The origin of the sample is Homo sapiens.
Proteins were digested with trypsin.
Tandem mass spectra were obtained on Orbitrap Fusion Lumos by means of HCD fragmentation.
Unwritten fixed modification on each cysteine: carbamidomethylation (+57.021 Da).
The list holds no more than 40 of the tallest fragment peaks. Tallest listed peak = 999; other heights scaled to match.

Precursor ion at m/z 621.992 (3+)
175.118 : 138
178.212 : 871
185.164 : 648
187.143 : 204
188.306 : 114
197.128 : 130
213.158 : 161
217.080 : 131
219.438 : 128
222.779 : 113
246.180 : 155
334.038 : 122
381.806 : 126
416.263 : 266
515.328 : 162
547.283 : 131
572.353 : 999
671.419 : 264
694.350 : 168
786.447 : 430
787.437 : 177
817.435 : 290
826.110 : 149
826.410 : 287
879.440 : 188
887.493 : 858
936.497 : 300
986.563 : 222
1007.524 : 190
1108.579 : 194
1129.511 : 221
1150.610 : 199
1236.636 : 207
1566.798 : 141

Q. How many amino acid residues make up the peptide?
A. The peptide is 16 residues long.

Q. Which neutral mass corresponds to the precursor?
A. From (m/z − 1.00728) × 3 we get 1862.954 Da.

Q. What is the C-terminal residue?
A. Lysine (K)

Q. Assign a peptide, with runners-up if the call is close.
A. LVTAAGDQTAK(gg)FWDVK, 0.99

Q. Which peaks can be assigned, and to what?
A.
185.16,a2
213.16,b2
246.18,y2
547.28,y4
694.35,y5
826.41,y14²⁺
936.50,y6
1007.52,y7
1108.58,y8
1236.64,y9